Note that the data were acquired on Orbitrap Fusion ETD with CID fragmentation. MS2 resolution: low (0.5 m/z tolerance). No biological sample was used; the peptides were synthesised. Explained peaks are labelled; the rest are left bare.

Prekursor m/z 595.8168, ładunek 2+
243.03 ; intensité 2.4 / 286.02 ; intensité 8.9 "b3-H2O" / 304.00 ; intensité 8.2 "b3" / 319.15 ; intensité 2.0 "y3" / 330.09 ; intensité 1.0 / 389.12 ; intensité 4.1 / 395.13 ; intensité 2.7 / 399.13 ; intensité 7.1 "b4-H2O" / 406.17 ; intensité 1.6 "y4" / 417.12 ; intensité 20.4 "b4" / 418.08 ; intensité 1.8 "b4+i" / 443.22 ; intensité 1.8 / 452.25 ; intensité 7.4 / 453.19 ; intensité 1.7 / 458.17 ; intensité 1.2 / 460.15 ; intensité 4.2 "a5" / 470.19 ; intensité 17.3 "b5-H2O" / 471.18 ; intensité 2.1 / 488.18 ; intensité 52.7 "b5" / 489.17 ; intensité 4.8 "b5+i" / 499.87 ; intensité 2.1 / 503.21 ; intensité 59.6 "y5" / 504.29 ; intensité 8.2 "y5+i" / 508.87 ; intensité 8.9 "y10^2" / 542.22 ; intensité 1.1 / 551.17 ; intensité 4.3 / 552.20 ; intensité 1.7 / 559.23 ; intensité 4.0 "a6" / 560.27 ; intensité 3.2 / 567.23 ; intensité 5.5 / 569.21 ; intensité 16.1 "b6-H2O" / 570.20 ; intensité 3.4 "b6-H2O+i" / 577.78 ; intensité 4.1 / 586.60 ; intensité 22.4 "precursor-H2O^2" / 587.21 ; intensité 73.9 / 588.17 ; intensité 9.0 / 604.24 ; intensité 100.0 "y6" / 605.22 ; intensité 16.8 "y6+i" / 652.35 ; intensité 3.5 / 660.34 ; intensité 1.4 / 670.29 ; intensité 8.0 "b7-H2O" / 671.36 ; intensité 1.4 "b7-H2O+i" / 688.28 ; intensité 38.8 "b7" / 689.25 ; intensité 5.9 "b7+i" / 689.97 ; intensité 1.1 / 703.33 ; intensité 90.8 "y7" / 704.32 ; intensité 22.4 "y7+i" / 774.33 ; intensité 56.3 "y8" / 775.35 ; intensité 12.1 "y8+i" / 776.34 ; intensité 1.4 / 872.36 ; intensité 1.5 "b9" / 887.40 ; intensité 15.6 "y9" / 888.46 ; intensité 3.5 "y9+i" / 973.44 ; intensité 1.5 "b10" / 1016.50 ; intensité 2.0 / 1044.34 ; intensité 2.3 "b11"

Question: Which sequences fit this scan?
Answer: SSELAVTPSTAK
How sure: firm
Also possible: nothing close

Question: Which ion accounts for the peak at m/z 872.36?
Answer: For m/z 872.36, the assignment is b9: the first 9 residues (SSELAVTPS), charge 1+.